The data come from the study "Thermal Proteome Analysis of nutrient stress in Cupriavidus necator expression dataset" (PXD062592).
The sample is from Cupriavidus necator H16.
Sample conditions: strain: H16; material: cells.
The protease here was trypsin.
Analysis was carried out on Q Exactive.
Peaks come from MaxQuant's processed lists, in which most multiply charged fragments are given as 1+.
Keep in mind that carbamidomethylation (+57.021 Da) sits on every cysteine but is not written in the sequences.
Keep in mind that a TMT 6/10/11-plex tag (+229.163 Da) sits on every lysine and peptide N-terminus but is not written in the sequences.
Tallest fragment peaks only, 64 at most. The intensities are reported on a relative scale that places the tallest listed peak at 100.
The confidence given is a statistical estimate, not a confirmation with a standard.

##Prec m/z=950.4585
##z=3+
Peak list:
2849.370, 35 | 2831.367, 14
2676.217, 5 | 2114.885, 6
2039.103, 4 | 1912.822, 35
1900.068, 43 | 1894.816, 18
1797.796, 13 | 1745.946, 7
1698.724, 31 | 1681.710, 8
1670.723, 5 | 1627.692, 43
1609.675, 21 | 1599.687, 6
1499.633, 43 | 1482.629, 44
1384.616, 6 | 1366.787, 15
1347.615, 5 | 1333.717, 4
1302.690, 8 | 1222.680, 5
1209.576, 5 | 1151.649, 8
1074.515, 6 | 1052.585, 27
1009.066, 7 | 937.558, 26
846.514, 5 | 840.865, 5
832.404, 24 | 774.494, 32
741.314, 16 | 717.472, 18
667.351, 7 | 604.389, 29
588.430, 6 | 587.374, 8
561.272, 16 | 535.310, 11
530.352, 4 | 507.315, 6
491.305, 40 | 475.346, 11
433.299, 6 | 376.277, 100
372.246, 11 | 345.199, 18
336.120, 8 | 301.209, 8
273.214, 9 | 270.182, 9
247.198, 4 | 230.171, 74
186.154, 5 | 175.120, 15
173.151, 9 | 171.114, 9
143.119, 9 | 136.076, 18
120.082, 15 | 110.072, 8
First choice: DTDRDNFM[Oxidation]SGDQAVDYGLIDK
Confidence: high, 99%
Modified residues: oxidation on M8; Molecular formula: C115[13C]8H191N29[15N]2O44S; Mass error: -1.9 ppm; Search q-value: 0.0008; Protein's organism: Cupriavidus necator; Precursor neutral mass: 2848.354 Da; Residues the ladder does not order: T2-D3, R4-D5, N6-G10
Matched peaks:
| m/z | ion |
|---|---|
| 376.277 | y1 +K |
| 491.305 | y2 +D |
| 604.389 | y3 +I |
| 717.472 | y4 +L |
| 774.494 | y5 +G |
| 937.558 | y6 +Y |
| 1052.585 | y7 +D |
| 1151.649 | y8 +V |
| 1222.680 | y9 +A |
| 345.199 | b1 +D |
| 561.272 | b3 +TD |
| 832.404 | b5 +RD |
| 1384.616 | b10 |
| 1499.633 | b11 +D |
| 1627.692 | b12 +Q |
| 1698.724 | b13 +A |
| 1797.796 | b14 +V |
| 1912.822 | b15 +D |
| 1333.717 | y10-NH3 |
| 741.314 | b11-H2O^2+ |
| 1609.675 | b12-H2O |
| 1681.710 | b13-NH3 |
| 840.865 | b13-H2O^2+ |
| 1894.816 | b15-H2O |
| 2114.885 | b17-H2O |
| 1599.687 | a12 |
| 1670.723 | a13 |
| 2849.370 | p |
| 143.119 | internal AV-CO |
| 171.114 | internal AV |
| 336.120 | internal DYG |
| 120.082 | imm(F) |
| 136.076 | imm(Y) |
| 230.171 | intact tag |